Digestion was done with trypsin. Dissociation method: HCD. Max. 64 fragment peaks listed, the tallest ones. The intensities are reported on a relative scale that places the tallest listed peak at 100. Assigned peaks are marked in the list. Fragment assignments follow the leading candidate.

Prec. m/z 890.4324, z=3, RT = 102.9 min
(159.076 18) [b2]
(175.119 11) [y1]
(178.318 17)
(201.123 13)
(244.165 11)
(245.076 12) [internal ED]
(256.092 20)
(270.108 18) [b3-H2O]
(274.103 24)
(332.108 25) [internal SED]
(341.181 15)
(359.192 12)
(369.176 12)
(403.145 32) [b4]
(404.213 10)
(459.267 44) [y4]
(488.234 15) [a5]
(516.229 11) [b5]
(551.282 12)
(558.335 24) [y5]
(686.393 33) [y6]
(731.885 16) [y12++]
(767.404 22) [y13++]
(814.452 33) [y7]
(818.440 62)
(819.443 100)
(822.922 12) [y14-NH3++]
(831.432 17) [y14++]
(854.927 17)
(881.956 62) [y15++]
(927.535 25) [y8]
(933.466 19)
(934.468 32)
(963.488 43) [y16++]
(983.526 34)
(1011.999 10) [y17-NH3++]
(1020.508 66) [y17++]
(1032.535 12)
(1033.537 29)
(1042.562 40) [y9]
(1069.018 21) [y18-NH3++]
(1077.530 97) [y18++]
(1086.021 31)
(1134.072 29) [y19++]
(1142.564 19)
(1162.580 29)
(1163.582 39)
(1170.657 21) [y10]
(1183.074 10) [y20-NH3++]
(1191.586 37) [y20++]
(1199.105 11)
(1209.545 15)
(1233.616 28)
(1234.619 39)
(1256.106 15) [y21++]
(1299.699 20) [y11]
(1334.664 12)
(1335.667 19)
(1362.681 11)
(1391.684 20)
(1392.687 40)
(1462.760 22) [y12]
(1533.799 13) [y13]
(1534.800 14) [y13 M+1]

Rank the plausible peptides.
ASEDLNNYTQAYEKDLQQVGVQR (prob. 99%)